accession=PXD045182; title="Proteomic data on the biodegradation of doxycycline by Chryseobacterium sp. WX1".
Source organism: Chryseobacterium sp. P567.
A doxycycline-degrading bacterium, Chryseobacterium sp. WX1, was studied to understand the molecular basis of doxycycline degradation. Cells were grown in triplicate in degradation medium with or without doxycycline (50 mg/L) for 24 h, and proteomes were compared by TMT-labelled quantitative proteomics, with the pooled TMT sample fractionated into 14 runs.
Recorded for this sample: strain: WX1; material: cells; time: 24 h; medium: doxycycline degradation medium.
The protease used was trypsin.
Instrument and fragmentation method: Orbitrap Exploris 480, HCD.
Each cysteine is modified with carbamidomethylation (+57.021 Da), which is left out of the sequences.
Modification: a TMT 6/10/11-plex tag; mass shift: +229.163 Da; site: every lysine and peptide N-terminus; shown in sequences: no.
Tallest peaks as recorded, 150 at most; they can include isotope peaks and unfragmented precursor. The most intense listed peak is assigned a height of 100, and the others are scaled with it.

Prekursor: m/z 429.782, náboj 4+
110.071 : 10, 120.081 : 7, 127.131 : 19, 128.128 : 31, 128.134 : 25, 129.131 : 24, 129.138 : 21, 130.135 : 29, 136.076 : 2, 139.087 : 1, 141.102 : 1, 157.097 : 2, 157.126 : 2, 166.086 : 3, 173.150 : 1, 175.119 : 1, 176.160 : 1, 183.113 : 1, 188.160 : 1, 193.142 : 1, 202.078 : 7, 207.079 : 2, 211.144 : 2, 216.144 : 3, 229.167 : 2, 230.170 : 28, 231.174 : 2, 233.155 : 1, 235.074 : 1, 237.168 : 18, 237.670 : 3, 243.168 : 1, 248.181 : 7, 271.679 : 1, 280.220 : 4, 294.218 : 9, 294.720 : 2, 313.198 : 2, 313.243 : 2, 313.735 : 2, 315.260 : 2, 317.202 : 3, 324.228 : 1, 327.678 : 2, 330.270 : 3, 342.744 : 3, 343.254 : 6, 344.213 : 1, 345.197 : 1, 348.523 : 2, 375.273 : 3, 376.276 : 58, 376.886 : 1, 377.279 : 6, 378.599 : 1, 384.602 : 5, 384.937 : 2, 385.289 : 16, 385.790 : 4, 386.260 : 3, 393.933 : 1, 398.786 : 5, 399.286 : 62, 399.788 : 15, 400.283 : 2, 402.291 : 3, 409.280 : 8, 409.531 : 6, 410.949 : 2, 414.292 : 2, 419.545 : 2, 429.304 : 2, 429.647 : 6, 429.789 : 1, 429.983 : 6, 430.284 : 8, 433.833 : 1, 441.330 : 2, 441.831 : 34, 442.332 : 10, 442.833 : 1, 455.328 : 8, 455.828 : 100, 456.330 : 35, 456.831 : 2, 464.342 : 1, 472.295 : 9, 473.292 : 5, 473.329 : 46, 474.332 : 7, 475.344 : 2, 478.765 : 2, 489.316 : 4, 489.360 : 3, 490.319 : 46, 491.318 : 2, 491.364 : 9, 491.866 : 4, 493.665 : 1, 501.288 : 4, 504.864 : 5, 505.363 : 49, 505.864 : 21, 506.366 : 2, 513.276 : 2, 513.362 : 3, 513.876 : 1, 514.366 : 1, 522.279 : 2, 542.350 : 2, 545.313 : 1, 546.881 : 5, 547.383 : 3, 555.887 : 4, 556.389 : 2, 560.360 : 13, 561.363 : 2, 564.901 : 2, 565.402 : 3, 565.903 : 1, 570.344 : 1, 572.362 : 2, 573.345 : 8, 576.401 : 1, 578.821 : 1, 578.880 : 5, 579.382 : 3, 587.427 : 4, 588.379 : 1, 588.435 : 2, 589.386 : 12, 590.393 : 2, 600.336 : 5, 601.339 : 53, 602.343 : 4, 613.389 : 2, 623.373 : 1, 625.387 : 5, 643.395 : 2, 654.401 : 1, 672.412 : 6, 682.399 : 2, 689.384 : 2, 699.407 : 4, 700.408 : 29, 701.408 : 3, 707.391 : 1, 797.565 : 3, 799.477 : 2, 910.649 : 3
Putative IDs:
* KPLIVM[Oxidation]SPK: 99%
Modified residues: oxidation on M6; Chemical formula: C71[13C]12H145N14[15N]3O18S; Monoisotopic mass: 1715.0988 Da; Cleavages seen: 8 of 8; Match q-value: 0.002; Residues whose order the peaks leave open: none
Identified fragments: 127.131 (reporter); 128.128 (reporter); 128.134 (reporter); 129.131 (reporter); 129.138 (reporter); 130.135 (reporter); 207.079 (internal-M[Oxidation]S-28); 211.144 (internal-PL); 230.170 (tag ion); 231.174 (tag ion M+1); 235.074 (internal-M[Oxidation]S); 237.168 (y2(2+)); 237.670 (y2(2+) M+1); 271.679 (y3-18(2+)); 294.218 (b1(2+)); 294.720 (b1(2+) M+1); 324.228 (internal-PLI); 342.744 (b2(2+)); 345.197 (y4-18(2+)); 376.276 (y1); 377.279 (y1 M+1); 399.286 (b3(2+)); 399.788 (b3(2+) M+1); 455.828 (b4(2+)); 456.330 (b4(2+) M+1); 456.831 (b4(2+) M+2); 473.329 (y2); 474.332 (y2 M+1); 505.363 (b5(2+)); 505.864 (b5(2+) M+1); 506.366 (b5(2+) M+2); 542.350 (y3-18); 560.360 (y3); 561.363 (y3 M+1); 578.880 (b6(2+)); 579.382 (b6(2+) M+1); 587.427 (b1); 588.435 (b1 M+1); 613.389 (b7-18(2+)); 643.395 (y4-64); 689.384 (y4-18); 707.391 (y4); 797.565 (b3); 910.649 (b4)